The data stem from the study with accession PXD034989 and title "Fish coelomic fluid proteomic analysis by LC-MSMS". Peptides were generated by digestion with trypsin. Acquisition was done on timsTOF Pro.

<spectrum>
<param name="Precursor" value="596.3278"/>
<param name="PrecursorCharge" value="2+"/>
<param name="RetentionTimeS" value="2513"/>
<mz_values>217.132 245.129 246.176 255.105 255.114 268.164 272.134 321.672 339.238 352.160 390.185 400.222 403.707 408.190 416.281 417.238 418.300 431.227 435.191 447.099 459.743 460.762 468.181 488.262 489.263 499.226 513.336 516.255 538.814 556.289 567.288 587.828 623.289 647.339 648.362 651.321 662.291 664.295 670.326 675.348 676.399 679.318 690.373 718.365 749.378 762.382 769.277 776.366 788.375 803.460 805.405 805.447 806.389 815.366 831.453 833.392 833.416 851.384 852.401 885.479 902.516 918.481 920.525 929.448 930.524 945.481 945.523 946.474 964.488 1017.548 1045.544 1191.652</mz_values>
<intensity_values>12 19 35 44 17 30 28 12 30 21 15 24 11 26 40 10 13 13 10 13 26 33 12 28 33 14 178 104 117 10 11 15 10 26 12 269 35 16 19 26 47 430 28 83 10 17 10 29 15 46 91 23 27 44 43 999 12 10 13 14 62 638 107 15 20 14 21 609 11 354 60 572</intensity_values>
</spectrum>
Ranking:
  DRPFYPGLVK	0.99
Modifications: none; Molecular formula: C57H86N14O14; Theoretical neutral mass: 1190.6448 Da; Share of listed intensity explained: 83%; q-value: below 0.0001; Measured neutral mass: 1190.641 Da; Order taken from the database: P3-F4
Explained peaks: 217.132 is int PF-CO; 245.129 is int PF; 255.105 is b2-NH3; 268.164 is int PGL; 272.134 is b2; 352.160 is b3-NH3; 408.190 is b7-H2O²⁺; 416.281 is y4; 431.227 is int YPGL; 460.762 is y8²⁺; 488.262 is a4; 499.226 is b4-NH3; 513.336 is y5; 516.255 is b4; 538.814 is y9²⁺; 651.321 is a5; 662.291 is b5-NH3; 675.348 is int PFYPGL; 676.399 is y6; 679.318 is b5; 776.366 is b6; 833.392 is b7; 918.481 is a8; 920.525 is y8; 929.448 is b8-NH3; 946.474 is b8; 1017.548 is a9; 1045.544 is b9; 1191.652 is p